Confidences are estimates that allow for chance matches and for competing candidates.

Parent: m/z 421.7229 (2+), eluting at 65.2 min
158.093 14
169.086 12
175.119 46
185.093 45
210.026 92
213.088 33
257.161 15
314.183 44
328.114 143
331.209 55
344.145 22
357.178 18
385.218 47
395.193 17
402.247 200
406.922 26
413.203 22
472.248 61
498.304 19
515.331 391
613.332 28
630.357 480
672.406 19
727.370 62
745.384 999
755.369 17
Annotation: y1 +R (175.119), y3 +GV (331.209), y4 +A (402.247), y5 +L (515.331), y6 +D (630.357), y7 +D (745.384), b2 +PD (213.088), b3 +D (328.114), y1-NH3 (158.093), y2-NH3 (257.161), y3-NH3 (314.183), y4-NH3 (385.218), y5-NH3 (498.304), y6-NH3 (613.332), y7-H2O (727.370), a2 (185.093), internal DDL (344.145), internal DLAG (357.178)
Likeliest peptide: PDDLAGVR
Est. probability: 99%
Modified residues: none; Chemical formula: C35H59N11O13; Calculated mass: 841.4294 Da; Precursor error: +2.2 ppm; Explained intensity: 91%; Protein's organism: Chlamydomonas reinhardtii; Precursor neutral mass: 841.431 Da; Peptide ends: one end was not made by the enzyme; Residues the ladder does not order: G6-V7

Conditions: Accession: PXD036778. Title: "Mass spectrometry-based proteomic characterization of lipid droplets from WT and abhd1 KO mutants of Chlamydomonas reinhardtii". Sample from Chlamydomonas reinhardtii. The sample: material: isolated lipid droplets; treatment: nitrogen starvation; genotype: wild type. Proteolysis was carried out with trypsin. Instrument: Q Exactive HF.